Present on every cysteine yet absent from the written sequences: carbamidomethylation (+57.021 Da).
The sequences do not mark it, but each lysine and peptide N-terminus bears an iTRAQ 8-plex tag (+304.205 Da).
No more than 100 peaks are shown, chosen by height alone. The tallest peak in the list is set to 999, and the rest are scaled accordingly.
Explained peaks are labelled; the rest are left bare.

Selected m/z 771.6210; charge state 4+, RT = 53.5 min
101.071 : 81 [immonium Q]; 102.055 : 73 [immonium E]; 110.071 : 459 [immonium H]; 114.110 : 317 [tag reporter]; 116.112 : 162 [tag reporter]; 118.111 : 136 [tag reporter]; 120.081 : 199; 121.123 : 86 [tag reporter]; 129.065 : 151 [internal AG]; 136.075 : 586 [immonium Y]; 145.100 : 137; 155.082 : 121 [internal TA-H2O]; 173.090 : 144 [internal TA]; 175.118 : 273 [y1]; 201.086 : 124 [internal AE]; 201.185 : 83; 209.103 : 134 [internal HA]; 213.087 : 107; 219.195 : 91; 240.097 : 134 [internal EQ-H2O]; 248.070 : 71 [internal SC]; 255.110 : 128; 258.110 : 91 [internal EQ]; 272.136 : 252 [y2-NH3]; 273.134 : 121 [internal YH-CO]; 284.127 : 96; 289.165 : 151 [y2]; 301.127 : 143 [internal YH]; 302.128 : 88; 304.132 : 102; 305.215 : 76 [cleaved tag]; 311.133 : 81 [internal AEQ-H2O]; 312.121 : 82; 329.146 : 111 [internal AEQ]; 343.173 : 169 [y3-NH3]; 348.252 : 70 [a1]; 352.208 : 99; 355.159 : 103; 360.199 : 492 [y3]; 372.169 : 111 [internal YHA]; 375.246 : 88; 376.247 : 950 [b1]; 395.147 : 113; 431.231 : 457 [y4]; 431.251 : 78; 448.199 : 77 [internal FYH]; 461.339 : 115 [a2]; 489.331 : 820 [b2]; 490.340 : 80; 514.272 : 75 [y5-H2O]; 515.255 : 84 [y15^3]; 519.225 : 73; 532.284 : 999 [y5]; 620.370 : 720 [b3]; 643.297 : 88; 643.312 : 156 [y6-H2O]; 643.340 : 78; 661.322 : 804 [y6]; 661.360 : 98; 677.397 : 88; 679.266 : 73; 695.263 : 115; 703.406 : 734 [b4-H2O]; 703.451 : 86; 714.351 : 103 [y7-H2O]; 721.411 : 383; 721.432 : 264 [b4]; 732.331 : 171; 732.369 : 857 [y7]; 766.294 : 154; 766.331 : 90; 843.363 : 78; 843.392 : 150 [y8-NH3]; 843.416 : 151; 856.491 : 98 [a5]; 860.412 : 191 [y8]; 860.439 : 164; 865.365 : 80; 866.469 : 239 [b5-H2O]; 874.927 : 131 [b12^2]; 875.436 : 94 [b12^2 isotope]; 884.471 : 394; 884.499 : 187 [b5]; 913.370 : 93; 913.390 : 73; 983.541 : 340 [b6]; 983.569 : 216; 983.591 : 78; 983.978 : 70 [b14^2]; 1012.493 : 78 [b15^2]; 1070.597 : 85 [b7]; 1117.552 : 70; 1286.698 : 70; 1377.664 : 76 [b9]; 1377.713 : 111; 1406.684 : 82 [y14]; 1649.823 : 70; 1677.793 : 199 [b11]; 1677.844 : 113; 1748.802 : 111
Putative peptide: AIMTYVSCFYHAFAGAEQAETAANR (prob. 99%)
Modified residues: only the fixed ones
Chemical formula: C129[13C]7H203N36[15N]O41S2
Calculated mass: 3082.4584 Da
Error: -1.1 ppm
Explained intensity: 74%
Cleavages seen: 21 of 24
Observed mass: 3082.455 Da
Order not fixed by the main ion series: C8-F9, F13-A14, A16-E17

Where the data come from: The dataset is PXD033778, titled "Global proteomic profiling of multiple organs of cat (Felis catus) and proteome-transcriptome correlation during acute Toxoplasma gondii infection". The sample material stems from Felis catus. Conditions of this sample: time: 7 days post-infection. Enzyme: trypsin. The instrument was TripleTOF 5600.